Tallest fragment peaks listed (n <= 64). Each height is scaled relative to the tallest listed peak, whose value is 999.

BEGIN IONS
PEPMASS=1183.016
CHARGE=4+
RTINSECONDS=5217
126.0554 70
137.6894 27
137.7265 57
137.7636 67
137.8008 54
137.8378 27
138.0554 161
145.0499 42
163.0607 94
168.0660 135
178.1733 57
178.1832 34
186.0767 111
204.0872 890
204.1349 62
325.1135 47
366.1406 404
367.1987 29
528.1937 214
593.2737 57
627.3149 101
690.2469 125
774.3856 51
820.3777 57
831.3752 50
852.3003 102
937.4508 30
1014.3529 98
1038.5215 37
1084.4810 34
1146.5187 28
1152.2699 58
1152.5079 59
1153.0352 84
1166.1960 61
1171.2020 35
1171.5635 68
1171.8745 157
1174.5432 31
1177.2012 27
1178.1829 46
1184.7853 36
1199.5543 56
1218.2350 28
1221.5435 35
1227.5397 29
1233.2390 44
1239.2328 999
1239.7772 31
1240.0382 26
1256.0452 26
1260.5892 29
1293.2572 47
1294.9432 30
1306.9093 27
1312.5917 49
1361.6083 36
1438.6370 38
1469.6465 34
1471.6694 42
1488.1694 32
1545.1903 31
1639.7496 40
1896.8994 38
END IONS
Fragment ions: no assignments
Plausible peptides: unknown
Observed mass: 4728.035 Da

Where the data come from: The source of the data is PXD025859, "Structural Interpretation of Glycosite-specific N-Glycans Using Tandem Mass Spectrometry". Sample details: organism: Mus musculus; material: brain; treatment: untreated; extract: MAX glycopeptide enrichment. The enzyme used for digestion was trypsin. Fragmentation was carried out by HCD, with Orbitrap Fusion Lumos as the instrument.